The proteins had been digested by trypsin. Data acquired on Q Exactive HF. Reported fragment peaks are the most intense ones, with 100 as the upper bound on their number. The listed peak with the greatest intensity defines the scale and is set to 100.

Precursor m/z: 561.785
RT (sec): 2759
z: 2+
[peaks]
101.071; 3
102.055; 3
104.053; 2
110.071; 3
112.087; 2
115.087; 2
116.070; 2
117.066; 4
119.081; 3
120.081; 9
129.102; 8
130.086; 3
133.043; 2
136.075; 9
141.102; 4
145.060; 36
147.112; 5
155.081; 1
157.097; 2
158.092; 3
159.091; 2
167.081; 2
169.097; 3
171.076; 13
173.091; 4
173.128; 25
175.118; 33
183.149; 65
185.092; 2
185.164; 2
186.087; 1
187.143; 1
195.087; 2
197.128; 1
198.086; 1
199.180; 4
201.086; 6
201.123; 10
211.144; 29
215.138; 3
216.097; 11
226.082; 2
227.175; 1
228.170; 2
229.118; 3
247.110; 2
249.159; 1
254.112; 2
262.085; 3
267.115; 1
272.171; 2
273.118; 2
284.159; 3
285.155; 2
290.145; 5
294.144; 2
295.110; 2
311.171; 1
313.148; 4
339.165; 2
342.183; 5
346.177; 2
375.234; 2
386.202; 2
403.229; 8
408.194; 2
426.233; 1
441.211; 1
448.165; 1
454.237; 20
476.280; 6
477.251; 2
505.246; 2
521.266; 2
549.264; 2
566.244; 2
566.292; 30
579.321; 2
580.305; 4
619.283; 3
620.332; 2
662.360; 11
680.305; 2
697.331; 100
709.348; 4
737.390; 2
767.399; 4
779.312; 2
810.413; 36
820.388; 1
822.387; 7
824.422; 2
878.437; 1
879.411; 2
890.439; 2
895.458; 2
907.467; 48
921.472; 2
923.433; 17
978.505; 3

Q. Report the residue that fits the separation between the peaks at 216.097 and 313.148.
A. With a residue mass of 97.053, proline (P) matches the gap of 97.051.

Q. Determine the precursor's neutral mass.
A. 1121.555 Da. Working: subtract the proton mass 1.00728 from the m/z, then multiply by 2.

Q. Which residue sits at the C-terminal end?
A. That is arginine (R).

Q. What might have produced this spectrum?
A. SGAPIM[+15.9949]FLDR (0.99)

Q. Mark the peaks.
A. 104.053 -> Imm-M | 112.087 -> Imm-R-NH3 | 117.066 -> a2 | 120.081 -> Imm-F | 141.102 -> int. AP-CO | 145.060 -> b2 | 158.092 -> y1-NH3 | 169.097 -> int. AP | 175.118 -> y1 | 183.149 -> int. PI-CO | 198.086 -> b3-H2O | 201.123 -> int. LD-CO | 211.144 -> int. PI | 216.097 -> b3 | 229.118 -> int. LD | 267.115 -> int. M[+15.9949]F-CO | 273.118 -> y2-NH3 | 285.155 -> a4 | 290.145 -> y2 | 295.110 -> int. M[+15.9949]F | 313.148 -> b4 | 386.202 -> y3-NH3 | 403.229 -> y3 | 408.194 -> int. IM[+15.9949]F | 426.233 -> b5 | 454.237 -> y7++ | 505.246 -> int. PIM[+15.9949]F | 680.305 -> y5-NH3 | 697.331 -> y5 | 810.413 -> y6 | 890.439 -> y7-NH3 | 907.467 -> y7 | 978.505 -> y8

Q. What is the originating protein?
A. Uncharacterized protein LOC116293367 (LOC116293367, A0A6P8HVM5, Actinia tenebrosa), residues 107 to 116.

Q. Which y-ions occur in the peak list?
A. y1, y2, y3, y5, y6, y7 and y8.

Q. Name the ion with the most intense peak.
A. The peak at m/z 697.331 belongs to y5, i.e. the last 5 residues (MFLDR), charge 1+.